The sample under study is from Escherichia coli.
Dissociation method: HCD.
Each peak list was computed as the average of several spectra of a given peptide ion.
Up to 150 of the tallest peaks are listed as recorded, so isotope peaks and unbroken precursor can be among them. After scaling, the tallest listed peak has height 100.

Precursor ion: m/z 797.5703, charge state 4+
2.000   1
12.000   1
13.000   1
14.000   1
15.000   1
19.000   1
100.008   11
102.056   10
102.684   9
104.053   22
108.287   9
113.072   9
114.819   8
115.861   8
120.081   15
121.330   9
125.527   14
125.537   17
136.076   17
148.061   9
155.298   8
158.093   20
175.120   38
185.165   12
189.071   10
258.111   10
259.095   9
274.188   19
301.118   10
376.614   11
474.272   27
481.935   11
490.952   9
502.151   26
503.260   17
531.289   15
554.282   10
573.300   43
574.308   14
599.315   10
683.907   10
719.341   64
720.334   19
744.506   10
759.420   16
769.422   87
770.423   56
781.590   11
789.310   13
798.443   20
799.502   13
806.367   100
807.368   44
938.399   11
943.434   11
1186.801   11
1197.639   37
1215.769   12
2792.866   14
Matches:
* NASNDGSEGMLGAGTGMDAN(deam)GGNGNMSSEEQAR - 0.25
* NASNDGSEGMLGAGTGMDANGGN(deam)GNMSSEEQAR - 0.25
* NASN(deam)DGSEGMLGAGTGMDANGGNGNMSSEEQAR - 0.05
* none of these - 0.45
Peak assignments (best match): 175.120 is y1; 503.260 is y4; 719.341 is y6; 806.367 is y7; 789.310 is y7-17; 158.093 is a2; 301.118 is int AN(deam)GG; 102.056 is imm E; 104.053 is imm M; 720.334 is y6 13C; 807.368 is y7 13C